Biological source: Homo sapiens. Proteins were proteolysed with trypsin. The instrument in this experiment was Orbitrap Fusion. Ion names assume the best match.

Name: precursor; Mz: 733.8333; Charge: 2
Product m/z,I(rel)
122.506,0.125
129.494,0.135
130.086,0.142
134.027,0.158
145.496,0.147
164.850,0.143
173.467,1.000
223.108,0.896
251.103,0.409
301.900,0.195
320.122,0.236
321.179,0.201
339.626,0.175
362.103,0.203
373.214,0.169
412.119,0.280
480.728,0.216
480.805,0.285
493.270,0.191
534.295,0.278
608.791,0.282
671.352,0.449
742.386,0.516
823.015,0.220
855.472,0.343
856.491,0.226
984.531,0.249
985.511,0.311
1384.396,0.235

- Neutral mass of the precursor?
  That works out to 1465.652 Da: (m/z − 1.00728) × 2.

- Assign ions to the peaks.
  321.179	y3
534.295	y5
671.352	y6
742.386	y7
855.472	y8
984.531	y9
608.791	y11^2
251.103	b2
412.119	b3
130.086	y1-17
223.108	a2
362.103	internal-C[Carboxymethyl]AE

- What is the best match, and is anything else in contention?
  SYC[Carboxymethyl]AEIAHNVSSK
Assignment confidence: almost certain

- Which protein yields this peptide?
  Large ribosomal subunit protein eL32 (RPL32, P62910), residues 94 to 106.

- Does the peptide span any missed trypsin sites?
  None were missed.

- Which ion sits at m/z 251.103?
  Peak at m/z 251.103, assigned b2: the first 2 residues (SY), charge 1+.

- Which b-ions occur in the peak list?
  b2 and b3.